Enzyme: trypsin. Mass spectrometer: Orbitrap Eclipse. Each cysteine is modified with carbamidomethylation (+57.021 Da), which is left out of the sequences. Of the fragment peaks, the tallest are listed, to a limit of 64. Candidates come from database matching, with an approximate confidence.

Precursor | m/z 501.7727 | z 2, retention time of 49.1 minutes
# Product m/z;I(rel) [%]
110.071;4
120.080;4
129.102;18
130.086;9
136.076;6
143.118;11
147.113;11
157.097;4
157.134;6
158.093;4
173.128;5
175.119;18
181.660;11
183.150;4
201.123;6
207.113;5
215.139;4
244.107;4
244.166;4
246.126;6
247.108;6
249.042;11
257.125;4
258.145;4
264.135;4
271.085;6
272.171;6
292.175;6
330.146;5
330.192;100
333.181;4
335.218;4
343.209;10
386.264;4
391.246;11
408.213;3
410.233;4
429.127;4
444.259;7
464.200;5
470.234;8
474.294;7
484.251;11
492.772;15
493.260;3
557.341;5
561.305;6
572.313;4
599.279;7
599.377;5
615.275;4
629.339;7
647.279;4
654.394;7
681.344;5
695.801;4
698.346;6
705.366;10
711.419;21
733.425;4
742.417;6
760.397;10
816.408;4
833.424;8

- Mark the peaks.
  {"136.08": "Y immonium", "158.09": "y1-17", "175.12": "y1", "264.14": "a2", "343.21": "y3", "444.26": "y4", "493.26": "precursor-17^2", "557.34": "y5", "654.39": "y6", "711.42": "y7"}

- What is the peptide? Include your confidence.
    QYGPLTPAR (0.99)

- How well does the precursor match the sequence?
  Theoretical m/z = 501.7720, thus error = +1.4 ppm.

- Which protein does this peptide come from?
  Serine/threonine-protein kinase PknD (pknD, P9WI79), residues 106 to 114.